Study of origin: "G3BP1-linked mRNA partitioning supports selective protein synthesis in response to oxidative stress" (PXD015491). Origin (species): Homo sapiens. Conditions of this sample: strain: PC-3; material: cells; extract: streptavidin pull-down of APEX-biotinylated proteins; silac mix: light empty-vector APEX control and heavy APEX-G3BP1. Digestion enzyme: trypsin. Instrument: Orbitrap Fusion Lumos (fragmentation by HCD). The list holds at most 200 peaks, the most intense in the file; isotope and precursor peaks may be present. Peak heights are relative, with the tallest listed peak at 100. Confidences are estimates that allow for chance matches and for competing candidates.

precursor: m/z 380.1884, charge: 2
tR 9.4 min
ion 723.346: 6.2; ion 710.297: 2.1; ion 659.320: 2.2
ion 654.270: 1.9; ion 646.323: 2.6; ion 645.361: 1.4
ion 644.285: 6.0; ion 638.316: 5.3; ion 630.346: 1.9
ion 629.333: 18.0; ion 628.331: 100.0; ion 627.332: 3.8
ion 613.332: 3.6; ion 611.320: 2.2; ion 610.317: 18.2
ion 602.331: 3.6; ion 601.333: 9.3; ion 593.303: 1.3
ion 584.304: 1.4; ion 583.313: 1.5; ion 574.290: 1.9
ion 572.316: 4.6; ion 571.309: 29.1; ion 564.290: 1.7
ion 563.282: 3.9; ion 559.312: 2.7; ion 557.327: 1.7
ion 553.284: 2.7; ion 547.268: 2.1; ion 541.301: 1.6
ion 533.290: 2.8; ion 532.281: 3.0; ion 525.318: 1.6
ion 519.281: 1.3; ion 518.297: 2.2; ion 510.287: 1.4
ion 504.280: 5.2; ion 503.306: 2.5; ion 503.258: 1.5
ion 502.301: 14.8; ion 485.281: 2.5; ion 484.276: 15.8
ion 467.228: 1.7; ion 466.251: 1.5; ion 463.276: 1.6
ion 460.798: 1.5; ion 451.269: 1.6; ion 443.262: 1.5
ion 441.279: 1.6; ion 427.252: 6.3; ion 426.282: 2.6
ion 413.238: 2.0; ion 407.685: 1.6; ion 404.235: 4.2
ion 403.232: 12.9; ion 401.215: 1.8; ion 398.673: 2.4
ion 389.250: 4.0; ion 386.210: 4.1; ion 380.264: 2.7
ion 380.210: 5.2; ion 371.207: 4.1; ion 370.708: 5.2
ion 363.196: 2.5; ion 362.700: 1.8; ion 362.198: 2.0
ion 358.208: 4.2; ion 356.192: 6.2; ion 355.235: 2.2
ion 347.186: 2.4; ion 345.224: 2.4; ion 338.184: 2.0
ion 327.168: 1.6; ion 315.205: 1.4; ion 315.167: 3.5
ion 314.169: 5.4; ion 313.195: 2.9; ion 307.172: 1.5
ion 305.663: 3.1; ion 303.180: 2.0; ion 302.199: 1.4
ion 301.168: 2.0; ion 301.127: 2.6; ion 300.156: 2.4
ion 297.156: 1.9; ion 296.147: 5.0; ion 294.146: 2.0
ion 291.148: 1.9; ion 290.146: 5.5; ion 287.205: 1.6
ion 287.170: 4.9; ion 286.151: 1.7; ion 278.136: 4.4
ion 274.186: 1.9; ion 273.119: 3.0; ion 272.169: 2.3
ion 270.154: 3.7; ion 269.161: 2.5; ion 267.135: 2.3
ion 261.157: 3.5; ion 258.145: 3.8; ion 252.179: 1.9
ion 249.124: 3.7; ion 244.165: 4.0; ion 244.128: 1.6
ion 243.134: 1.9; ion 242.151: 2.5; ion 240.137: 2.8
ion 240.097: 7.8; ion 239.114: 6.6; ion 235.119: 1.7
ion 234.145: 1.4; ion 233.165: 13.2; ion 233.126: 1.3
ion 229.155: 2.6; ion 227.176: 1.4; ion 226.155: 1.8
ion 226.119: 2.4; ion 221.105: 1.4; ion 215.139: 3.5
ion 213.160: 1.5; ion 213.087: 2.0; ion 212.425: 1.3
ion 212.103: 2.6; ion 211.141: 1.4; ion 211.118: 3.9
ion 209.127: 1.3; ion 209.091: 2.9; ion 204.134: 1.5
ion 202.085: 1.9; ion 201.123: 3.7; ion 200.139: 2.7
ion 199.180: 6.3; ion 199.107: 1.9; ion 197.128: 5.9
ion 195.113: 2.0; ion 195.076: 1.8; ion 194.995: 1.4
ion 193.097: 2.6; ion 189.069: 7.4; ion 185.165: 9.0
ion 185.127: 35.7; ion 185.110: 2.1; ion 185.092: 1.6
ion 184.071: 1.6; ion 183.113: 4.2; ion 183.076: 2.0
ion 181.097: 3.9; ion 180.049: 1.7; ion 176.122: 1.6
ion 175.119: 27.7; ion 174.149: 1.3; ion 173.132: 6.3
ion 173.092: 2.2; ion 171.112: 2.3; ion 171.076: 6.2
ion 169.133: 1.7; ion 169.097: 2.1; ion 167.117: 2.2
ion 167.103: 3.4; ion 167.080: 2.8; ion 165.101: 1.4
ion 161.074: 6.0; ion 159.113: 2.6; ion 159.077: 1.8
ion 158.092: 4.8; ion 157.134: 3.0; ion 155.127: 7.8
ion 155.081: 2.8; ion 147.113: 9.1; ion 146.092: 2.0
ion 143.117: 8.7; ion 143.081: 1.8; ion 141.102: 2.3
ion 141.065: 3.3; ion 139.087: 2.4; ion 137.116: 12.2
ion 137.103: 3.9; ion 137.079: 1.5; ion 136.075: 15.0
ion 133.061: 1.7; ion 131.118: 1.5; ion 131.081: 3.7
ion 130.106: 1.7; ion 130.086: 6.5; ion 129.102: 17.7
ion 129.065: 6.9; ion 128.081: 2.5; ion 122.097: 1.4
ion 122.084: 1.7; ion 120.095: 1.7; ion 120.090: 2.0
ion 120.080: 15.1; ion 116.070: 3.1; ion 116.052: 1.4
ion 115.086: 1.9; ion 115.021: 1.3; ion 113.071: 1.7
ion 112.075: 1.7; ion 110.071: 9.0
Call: MGSGIER[+10.0083]
Chance of being right: 99%
Theoretical neutral mass: 758.3620 Da
Error: +0.3 ppm
Intensity explained: 30%
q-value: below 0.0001
Protein: Heterogeneous nuclear ribonucleoprotein M (HNRNPM, P52272)
Residues: 450-456
Organism: Homo sapiens
Order not fixed by the main ion series: none
Annotated peaks:
ion	m/z
a2	161.074
y1-H2O	167.117
y1	185.127
b2	189.069
SGI internal	258.145
GIE internal	300.156
y6-H2O^2+	305.663
y2	314.169
GSGI internal	315.167
y3	427.252
y4	484.276
y4 isotope	485.281
y5	571.309
y5 isotope	572.316
y6-H2O	610.317
y6-H2O isotope	611.320
y6	628.331
y6 isotope	629.333